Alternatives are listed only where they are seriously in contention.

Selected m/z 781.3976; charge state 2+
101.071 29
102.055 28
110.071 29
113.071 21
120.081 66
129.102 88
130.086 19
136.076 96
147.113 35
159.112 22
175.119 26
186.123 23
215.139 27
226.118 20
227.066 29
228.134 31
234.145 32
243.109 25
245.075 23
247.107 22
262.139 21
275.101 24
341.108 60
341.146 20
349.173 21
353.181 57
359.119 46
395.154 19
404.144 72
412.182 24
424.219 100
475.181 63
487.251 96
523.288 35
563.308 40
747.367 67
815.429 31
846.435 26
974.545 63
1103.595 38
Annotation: 487.251 (y4) | 136.076 (Y immonium) | 129.102 (y1-H2O) | 404.144 (b3) | 747.367 (y6) | 475.181 (b4) | 147.113 (y1) | 815.429 (b7) | 101.071 (Q immonium) | 102.055 (E immonium) | 846.435 (y7) | 275.101 (b2) | 247.107 (a2) | 262.139 (y2) | 341.146 (PQD internal) | 130.086 (y1-NH3)
Possible peptides:
- (pyro)-QYEALKVPYPQDK [0.99]
Formula: C73H108N16O22
Monoisotopic mass: 1560.7824 Da
Error: -1.1 ppm
Explained intensity: 46%
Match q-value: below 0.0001
Organism: Drosophila melanogaster
Order not fixed by the main ion series: Q1-Y2, L5-K6, P8-Y9, P10-Q11

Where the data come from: The biological material was derived from Drosophila melanogaster. Protease for the digest: trypsin. The fragmentation method was HCD, and the measurements were made on Q Exactive.